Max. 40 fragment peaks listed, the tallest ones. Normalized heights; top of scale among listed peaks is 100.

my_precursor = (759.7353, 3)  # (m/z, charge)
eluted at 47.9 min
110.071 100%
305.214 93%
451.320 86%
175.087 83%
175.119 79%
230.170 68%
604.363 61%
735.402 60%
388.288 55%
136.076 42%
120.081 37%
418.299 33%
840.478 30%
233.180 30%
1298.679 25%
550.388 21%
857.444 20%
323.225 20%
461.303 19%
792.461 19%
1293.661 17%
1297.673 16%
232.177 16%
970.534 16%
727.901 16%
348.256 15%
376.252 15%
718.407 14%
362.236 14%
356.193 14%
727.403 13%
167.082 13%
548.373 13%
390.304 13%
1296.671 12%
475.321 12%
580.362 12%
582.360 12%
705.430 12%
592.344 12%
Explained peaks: 175.119 [y1 +R], 362.236 [b1 +[TMTpro]-G], 461.303 [b2 +V], 592.344 [b3 +M], 705.430 [b4 +I], 792.461 [b5 +S], 857.444 [y9-CH4SO], 970.534 [y10-CH4SO], 110.071 [imm. H], 305.214 [tag ion]
Top hit: [TMTpro]-GVMISHSNIIAGITGM[Oxidation]AER [90%]
Elemental formula: C90[13C]7H166N26[15N]2O30S2; Calculated monoisotopic mass: 2276.1942 Da; From protein: Fatty acid CoA ligase Acsl3 (ACSL3, O95573); Location: 296-314; Taxon: Homo sapiens; Observed mass: 2276.184 Da; Residues the ladder does not order: H6-E18

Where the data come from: The biological source of the sample is Homo sapiens. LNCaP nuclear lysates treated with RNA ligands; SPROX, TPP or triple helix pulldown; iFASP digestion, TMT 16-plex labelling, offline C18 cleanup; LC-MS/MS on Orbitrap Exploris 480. Conditions of this sample: strain: LNCaP; material: nuclear lysate. The proteins had been digested by trypsin. Instrument and fragmentation method: Orbitrap Exploris 480, HCD.